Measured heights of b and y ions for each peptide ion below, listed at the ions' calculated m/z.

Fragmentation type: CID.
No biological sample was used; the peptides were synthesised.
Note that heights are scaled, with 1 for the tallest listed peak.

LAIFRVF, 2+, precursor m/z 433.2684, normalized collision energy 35
166.086 0.06 y1
185.128 0.39 b2
265.155 0.02 y2
298.213 0.14 b3
341.208 0.45 y5^2
350.729 0.03 b6^2
376.726 0.02 y6^2
421.256 0.07 y3
445.281 0.02 b4
568.324 0.48 y4
601.382 0.03 b5
681.408 1.00 y5
700.450 0.12 b6
752.445 0.09 y6

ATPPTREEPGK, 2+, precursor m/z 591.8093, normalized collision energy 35
301.187 0.07 y3
430.230 0.01 y4
441.719 0.03 b8^2
505.767 1.00 y9^2
556.291 0.02 y10^2
753.389 0.02 b7
882.432 0.09 b8
913.474 0.03 y8
1010.527 0.04 y9

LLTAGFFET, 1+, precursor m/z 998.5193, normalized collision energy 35
328.223 0.01 b3
543.245 0.05 y4
600.266 0.04 y5
603.350 0.36 b6
671.304 0.20 y6
750.419 0.34 b7
772.351 0.50 y7
879.461 1.00 b8
885.435 0.11 y8

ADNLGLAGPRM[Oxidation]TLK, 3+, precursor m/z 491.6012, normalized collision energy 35
187.071 0.04 b2
301.114 0.06 b3
409.731 0.07 y7^2
414.198 0.10 b4
445.250 0.08 y8^2
471.220 0.04 b5
501.792 0.04 y9^2
530.303 1.00 y10^2
586.845 0.18 y11^2
643.866 0.60 y12^2
701.380 0.08 y13^2